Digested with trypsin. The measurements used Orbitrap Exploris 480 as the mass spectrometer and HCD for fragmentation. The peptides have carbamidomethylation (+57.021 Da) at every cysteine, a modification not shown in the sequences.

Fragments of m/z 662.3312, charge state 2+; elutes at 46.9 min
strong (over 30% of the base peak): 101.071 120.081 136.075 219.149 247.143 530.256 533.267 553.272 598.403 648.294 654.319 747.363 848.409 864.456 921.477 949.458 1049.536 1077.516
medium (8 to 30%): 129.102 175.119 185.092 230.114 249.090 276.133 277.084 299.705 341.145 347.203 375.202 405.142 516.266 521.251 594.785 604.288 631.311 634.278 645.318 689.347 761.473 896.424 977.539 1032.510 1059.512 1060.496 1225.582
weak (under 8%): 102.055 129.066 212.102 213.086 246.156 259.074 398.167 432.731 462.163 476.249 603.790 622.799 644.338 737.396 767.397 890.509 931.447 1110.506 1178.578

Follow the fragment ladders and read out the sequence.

The precursor sits at m/z 662.3312 with charge 2+, so the neutral mass is 1322.648 Da.

Reading the y ions from the C-terminus, with water plus a proton (19.018) as the start:
y1 175.119: +156.101 = R
y2 246.156: +71.037 = A
y3 347.203: +101.047 = T
y(n) 533.267: +186.064 = maybe W, or A + D, or E + G; order not shown
y(n) 648.294: +115.027 = D
y(n) 747.363: +99.069 = V
y(n) 949.458: +202.095 = maybe A + M, or T + T; order not shown
y(n) 1077.516: +128.058 = Q
Mass difference, last y ion to MH+: 246.14 = maybe F + V; order not shown

b series, read from the N-terminus, beginning at a proton (1.007):
b2 247.143: +246.136 = maybe F + V; order not shown
b3 375.202: +128.059 = Q
b4 476.249: +101.047 = T
b(n) 848.409: +372.160 = maybe W + W

Joining the ladders at b 476.249 and y 747.363: 101.05 = T
Joining the ladders at b 848.409 and y 533.267: 57.01 = G
Joining the ladders at b 848.409 and y 347.203: 129.05 = E

Sequence with mass gaps: <246.136>QTTVDGETAR.

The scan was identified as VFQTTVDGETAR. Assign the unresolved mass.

The gap of 246.136 is VF, calculated 246.137.
Peptide mass: 1322.647 Da (calculated).

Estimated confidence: almost certain
Fragment ions: 101.071 immonium Q | 102.055 immonium E | 120.081 immonium F | 175.119 y1 | 212.102 int QT-H2O | 219.149 a2 | 230.114 int QT | 246.156 y2 | 247.143 b2 | 276.133 int FQ | 347.203 y3 | 375.202 b3 | 476.249 b4 | 530.256 y10-H2O 2+ | 533.267 y5 | 603.790 y11-H2O 2+ | 604.288 y11-NH3 2+ | 648.294 y6 | 747.363 y7 | 848.409 b8 | 931.447 y9-H2O | 949.458 y9 | 1059.512 y10-H2O | 1060.496 b10-H2O | 1077.516 y10
Probable second peptide in the scan: M(ox)EQGPLTGSYAR, 2+, precursor 663.31. Ions: 277.084 b2 | 405.142 b3 | 462.163 b4 | 553.272 y5 | 654.319 y6 | 864.456 y8 | 921.477 y9 | 1049.536 y10 | 1178.578 y11